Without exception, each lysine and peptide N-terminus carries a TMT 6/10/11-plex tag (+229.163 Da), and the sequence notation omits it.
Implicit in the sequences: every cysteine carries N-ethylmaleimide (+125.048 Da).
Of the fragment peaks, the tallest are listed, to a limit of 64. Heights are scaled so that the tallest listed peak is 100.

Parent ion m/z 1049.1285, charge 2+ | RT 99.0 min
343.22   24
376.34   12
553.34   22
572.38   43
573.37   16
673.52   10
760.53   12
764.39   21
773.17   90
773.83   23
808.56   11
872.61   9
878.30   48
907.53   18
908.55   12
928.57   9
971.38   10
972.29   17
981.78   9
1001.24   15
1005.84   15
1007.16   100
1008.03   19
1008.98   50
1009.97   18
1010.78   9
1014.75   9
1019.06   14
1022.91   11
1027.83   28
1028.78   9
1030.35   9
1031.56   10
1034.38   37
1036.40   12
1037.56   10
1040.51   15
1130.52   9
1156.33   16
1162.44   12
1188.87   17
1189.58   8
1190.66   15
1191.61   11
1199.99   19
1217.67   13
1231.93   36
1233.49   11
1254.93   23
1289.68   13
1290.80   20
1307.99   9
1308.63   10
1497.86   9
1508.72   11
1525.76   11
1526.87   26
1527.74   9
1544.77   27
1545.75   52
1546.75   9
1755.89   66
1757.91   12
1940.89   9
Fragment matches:
343.22 b(1)
376.34 y(1)
553.34 b(3)
572.38 y(3)
573.37 y(3) M+1
673.52 y(4)
760.53 y(5)
773.17 y(13) 2+
808.56 b(6)
878.30 y(15) 2+
907.53 y(6)
908.55 y(6) M+1
1190.66 b(10)
1191.61 b(10) M+1
1289.68 y(10)
1497.86 a(13)
1525.76 b(13)
1526.87 y(13)-H2O
1544.77 y(13)
Peptide: LPLPGTGPVEFSTPVK
Estimated confidence: 99%
Modifications: only the fixed ones
Elemental formula: C93[13C]8H163N19[15N]2O26
Calculated mass: 2096.2287 Da
Error: +6.5 ppm
Cleavages seen: 8 of 15
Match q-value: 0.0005
Protein match: Sterol regulatory element-binding protein cleavage-activating protein (Scap, Q6GQT6)
Taxon: Mus musculus

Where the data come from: This one is from Mus musculus. Digest: trypsin. The spectra come from LTQ Orbitrap Velos, and fragmentation was by CID. MS2 resolution: low (0.5 m/z tolerance).